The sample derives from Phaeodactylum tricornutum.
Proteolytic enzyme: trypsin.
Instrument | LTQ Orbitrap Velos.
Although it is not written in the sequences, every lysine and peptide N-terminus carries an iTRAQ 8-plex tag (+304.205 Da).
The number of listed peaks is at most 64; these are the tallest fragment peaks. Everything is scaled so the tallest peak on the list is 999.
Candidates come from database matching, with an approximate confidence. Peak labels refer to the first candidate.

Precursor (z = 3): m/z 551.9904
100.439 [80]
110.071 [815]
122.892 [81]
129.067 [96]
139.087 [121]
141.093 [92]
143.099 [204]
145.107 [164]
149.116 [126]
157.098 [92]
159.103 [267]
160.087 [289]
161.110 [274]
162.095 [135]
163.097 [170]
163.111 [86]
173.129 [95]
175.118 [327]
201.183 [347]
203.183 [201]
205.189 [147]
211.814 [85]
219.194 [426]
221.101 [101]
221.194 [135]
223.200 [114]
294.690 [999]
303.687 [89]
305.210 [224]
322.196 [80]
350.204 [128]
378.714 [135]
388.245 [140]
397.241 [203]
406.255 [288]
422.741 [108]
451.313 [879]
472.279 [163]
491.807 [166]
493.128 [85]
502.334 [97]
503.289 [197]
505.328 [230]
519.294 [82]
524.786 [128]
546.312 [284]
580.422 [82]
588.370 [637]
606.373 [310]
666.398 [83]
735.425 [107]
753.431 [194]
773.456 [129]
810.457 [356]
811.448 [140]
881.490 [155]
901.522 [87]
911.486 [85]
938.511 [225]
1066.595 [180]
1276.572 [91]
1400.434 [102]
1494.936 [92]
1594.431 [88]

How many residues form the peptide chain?
Residues: 10.

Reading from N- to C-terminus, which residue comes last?
Lysine (K)

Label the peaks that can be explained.
451.313 is y1 +K | 588.370 is y2 +H | 294.690 is y2++ | 773.456 is y4 +GQ | 422.741 is y5++ +A | 901.522 is y6 +G | 524.786 is y7++ +F | 406.255 is b1 +T | 505.328 is b2 +V | 606.373 is b3 +T | 753.431 is b4 +F | 810.457 is b5 +G | 881.490 is b6 +A | 938.511 is b7 +G | 1066.595 is b8 +Q | 350.204 is y3-NH3++ | 378.714 is y4-NH3++ | 735.425 is b4-H2O | 546.312 is parent-NH3+++ | 110.071 is immonium H | 305.210 is tag ion

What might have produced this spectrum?
TVTFGAGQHK (99%)

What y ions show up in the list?
y1, y2, y4, y5, y6 and y7.

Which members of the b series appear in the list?
b1, b2, b3, b4, b5, b6, b7 and b8.